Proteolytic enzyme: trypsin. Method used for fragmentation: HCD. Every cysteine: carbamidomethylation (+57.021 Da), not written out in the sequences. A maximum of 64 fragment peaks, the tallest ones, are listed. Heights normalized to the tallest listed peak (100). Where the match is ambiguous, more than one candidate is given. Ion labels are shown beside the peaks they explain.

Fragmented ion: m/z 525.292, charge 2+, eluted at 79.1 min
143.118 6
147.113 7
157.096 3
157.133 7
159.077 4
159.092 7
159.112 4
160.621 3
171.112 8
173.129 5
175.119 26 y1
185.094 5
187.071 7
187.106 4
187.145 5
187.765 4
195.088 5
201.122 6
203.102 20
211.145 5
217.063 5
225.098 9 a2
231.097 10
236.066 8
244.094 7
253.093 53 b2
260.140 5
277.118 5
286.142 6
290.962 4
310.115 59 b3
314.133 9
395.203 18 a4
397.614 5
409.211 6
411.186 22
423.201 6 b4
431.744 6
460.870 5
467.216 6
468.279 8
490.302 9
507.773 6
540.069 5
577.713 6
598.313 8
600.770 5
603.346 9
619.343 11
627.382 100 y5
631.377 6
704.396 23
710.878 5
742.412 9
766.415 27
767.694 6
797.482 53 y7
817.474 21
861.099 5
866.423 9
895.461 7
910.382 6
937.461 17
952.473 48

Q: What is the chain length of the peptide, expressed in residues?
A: The peptide is 9 residues long.

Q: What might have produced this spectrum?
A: DHGIPILER
P(correct): 90%

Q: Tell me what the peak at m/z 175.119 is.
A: The peak at m/z 175.119 comes from y1, that is, the last residue (R), charge 1+.

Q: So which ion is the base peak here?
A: m/z 627.382 is assigned as y5, that is, the last 5 residues (PILER), charge 1+.

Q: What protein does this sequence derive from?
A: Probable chemoreceptor glutamine deamidase CheD (cheB, Q6MQ99, Bdellovibrio bacteriovorus), residues 117 to 125.

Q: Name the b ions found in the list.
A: b2, b3 and b4.